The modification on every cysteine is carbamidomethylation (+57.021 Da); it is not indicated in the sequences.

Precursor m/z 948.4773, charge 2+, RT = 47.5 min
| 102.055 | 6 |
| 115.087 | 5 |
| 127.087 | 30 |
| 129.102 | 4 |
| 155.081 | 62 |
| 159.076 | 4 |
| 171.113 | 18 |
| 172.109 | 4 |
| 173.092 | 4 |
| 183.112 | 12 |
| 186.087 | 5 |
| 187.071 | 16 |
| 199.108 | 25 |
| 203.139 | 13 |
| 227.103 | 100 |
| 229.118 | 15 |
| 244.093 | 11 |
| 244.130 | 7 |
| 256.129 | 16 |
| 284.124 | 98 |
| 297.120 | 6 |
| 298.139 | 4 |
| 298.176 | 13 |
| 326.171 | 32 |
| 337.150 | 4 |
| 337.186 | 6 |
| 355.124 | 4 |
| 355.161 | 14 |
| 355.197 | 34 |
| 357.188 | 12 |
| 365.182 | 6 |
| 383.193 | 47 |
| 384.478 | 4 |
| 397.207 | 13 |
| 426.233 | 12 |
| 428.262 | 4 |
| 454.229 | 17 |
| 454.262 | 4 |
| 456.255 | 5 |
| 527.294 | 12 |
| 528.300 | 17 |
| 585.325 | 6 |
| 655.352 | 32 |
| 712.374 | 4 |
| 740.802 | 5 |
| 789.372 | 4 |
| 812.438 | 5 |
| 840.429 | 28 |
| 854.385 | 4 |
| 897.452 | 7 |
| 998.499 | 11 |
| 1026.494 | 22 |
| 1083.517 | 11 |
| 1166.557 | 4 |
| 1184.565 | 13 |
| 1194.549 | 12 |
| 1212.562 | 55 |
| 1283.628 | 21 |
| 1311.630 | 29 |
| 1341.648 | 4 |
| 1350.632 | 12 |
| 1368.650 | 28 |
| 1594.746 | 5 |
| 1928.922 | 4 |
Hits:
* EARVAQGQGEGEVGPEVAL | 0.99
Modified residues: none
Monoisotopic mass: 1894.9385 Da
Precursor error: +0.8 ppm
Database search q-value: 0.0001
From protein: NADH dehydrogenase [ubiquinone] 1 beta subcomplex subunit 7 (Ndufb7, Q9CR61)
Order not fixed by the main ion series: E1-R3, P15-E16, A18-L19
Peak annotations: 102.055 a1 | 173.092 a2 | 203.139 y2 | 244.093 internal GEG | 284.124 internal GPE | 326.171 internal PEV | 357.188 b3 | 383.193 internal EVGP | 397.207 internal PEVA | 428.262 a4 | 456.255 b4 | 527.294 b5 | 528.300 y5 | 585.325 y6 | 655.352 b6 | 712.374 b7 | 812.438 a8 | 840.429 b8 | 897.452 b9 | 998.499 a10 | 1026.494 b10 | 1083.517 b11 | 1184.565 a12 | 1194.549 b12-H2O | 1212.562 b12 | 1283.628 a13 | 1311.630 b13 | 1350.632 b14-H2O | 1368.650 b14 | 1594.746 b16

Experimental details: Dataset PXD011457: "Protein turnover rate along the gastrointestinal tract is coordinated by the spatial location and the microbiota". The sample is from Mus musculus. Recorded for this sample: fraction: SAX fraction pH 3. Peptides were generated by digestion with trypsin. Frag. method: HCD.